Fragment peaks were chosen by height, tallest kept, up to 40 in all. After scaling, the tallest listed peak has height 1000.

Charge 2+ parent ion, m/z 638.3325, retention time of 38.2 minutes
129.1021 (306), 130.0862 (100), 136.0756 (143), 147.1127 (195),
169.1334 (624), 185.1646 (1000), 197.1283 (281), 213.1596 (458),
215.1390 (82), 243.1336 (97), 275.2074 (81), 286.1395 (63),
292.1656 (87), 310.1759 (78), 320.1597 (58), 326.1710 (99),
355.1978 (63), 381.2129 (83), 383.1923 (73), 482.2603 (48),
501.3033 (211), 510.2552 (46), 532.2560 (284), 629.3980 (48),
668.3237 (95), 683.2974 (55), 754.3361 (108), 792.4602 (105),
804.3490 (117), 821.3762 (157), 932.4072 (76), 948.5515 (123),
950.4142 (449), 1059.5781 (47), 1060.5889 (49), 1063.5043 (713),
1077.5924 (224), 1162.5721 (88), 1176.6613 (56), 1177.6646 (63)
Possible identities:
#1 IVIEH(ox)GTEAYK (prob. 45%)
#2 LVIEH(ox)GTEAYK (prob. 45%)
Measured neutral mass: 1274.650 Da
Fragment annotation for the first candidate: 185.16 is a2 | 1063.50 is y9 | 213.16 is b2 | 950.41 is y8 | 129.10 is y1-H2O | 532.26 is y9++ | 147.11 is y1 | 821.38 is y7 | 136.08 is imm. Y | 804.35 is y7-NH3 | 130.09 is y1-NH3 | 243.13 is int(IE) | 668.32 is y6 | 1162.57 is y10 | 292.17 is y2-H2O | 381.21 is y3 | 215.14 is int(IE-CO) | 310.18 is y2 | 932.41 is y8-H2O | 510.26 is y4

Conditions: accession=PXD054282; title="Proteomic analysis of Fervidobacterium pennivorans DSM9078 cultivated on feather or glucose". Sampled organism(s): Fervidobacterium pennivorans DSM 9078. The sample: strain: DSM 9078; genome: CP003260. Protein cleavage by trypsin. Measurements were performed with Orbitrap Exploris 480 as the instrument.